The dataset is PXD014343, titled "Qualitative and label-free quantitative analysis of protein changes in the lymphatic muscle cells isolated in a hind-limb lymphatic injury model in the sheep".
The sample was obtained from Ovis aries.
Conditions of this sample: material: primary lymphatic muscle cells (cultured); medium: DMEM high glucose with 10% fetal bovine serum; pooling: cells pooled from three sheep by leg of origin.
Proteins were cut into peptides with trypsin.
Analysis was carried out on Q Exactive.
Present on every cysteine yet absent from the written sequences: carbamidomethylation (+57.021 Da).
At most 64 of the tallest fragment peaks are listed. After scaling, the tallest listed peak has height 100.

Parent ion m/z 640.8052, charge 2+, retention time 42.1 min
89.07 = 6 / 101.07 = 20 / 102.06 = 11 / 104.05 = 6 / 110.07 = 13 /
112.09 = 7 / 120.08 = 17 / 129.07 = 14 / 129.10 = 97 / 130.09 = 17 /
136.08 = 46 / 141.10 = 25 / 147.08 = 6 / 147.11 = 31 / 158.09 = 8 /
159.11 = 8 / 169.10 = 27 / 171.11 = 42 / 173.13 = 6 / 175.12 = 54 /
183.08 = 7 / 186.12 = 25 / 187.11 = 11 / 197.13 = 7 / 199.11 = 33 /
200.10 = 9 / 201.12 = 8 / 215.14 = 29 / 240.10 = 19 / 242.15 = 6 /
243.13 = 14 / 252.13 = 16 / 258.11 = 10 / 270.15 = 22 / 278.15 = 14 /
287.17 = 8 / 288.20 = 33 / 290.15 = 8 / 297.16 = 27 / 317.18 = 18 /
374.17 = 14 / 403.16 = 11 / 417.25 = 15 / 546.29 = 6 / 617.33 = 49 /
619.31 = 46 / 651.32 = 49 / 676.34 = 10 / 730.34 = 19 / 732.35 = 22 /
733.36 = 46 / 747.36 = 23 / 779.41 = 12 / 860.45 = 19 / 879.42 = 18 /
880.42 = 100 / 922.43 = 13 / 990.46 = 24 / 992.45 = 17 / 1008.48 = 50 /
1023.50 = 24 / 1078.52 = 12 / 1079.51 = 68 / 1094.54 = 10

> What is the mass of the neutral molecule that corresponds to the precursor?
Multiplying (m/z − 1.00728) by 2 gives a neutral mass of 1279.596 Da.

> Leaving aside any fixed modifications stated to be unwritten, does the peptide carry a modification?
None to report.

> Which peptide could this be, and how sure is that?
EQYLQSIEDR - 0.90

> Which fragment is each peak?
175.12 = y1; 136.08 = immonium Y; 1023.50 = y8; 747.36 = y6; 101.07 = immonium Q; 730.34 = y6-NH3; 240.10 = b2-H2O; 860.45 = y7; 403.16 = b3-H2O; 102.06 = a1; 258.11 = b2; 290.15 = y2; 158.09 = y1-NH3; 112.09 = immonium R-NH3

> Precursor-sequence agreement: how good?
m/z (calc) = 640.8095; error = -6.7 ppm.

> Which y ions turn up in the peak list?
y1, y2, y6, y7 and y8.

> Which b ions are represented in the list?
b2.